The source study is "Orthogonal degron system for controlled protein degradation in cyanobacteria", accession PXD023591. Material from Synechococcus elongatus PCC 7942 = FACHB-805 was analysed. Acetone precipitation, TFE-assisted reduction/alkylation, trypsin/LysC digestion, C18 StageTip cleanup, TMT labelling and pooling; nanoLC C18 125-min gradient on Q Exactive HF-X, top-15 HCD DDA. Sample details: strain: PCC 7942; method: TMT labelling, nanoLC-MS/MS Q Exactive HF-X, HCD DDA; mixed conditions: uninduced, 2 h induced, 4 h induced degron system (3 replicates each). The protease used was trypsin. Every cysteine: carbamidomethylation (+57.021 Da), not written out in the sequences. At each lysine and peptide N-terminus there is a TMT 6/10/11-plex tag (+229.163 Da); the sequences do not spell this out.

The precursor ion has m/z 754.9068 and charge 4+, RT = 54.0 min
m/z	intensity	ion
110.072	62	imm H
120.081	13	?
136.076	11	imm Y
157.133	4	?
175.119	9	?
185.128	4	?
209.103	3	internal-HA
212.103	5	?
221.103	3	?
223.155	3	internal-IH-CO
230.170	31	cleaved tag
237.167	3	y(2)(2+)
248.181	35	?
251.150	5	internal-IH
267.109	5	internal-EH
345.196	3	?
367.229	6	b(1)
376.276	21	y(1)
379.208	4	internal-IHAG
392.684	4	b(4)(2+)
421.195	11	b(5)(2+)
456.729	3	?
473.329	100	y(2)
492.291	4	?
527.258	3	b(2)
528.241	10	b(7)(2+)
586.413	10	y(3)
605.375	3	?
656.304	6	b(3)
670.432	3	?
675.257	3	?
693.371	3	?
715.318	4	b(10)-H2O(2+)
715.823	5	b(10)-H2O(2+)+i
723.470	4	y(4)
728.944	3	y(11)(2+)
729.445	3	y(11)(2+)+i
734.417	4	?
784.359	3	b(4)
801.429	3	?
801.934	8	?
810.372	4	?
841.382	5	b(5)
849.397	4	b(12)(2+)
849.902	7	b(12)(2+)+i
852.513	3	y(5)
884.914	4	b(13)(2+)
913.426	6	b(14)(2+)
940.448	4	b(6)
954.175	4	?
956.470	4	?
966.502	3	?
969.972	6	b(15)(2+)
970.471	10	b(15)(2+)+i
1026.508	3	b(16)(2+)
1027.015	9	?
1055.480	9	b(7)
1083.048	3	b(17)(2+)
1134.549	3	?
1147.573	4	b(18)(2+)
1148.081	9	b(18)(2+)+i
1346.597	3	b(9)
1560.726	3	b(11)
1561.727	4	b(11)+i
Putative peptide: HCEQGVDYQTIHAGLLIEHLPK
Conf.: 99%
PTMs: only the fixed ones | Intensity explained: 75% | Observed mass: 3015.598 Da | Residues whose order the peaks leave open: Y8-Q9, T10-I11